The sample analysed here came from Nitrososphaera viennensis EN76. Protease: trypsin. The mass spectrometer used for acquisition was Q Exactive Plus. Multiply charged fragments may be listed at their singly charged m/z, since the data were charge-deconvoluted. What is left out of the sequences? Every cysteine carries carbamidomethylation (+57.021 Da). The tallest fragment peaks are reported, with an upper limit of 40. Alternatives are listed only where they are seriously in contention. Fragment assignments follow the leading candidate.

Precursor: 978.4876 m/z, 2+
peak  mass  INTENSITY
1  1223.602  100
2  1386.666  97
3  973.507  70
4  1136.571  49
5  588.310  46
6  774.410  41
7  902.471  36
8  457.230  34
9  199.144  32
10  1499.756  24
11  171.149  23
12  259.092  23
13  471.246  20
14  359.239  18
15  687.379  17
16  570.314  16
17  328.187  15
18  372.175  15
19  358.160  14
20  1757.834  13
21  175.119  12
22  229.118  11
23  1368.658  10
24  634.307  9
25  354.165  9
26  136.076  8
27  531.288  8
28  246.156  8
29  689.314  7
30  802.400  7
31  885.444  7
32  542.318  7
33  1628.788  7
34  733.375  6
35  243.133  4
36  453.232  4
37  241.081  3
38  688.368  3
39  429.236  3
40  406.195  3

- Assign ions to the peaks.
  y1 +R = 175.119 | y2 +A = 246.156 | y3 +I = 359.239 | y5 +GD = 531.288 | y6 +G = 588.310 | y7 +V = 687.379 | y8 +S = 774.410 | y9 +Q = 902.471 | y10 +A = 973.507 | y11 +Y = 1136.571 | y12 +S = 1223.602 | y13 +Y = 1386.666 | y14 +L = 1499.756 | y15 +E = 1628.788 | y16 +E = 1757.834 | b2 +VV = 199.144 | b3 +E = 328.187 | b4 +E = 457.230 | b5 +L = 570.314 | b6 +Y = 733.375 | b12 = 1368.658 | y9-NH3 = 885.444 | b7-H2O = 802.400 | a2 = 171.149 | a4 = 429.236 | a5 = 542.318 | VE internal = 229.118 | EE-H2O internal = 241.081 | EL internal = 243.133 | EE internal = 259.092 | EEL-H2O internal = 354.165 | VEE internal = 358.160 | EEL internal = 372.175 | ELY internal = 406.195 | VEEL internal = 471.246 | Y immonium = 136.076

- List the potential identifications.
  VVEELYSYAQSVGGDIAR
Match confidence: 99%

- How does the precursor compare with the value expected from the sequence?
  Compared with the calculated m/z (978.4891), the error amounts to -1.5 ppm.

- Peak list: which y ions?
  y1, y2, y3, y5, y6, y7, y8, y9, y10, y11, y12, y13, y14, y15 and y16.

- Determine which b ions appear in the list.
  b2, b3, b4, b5, b6 and b12.

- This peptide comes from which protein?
  Cell division protein SepF (NVIE_000440, A0A060HM15), residues 57 to 74.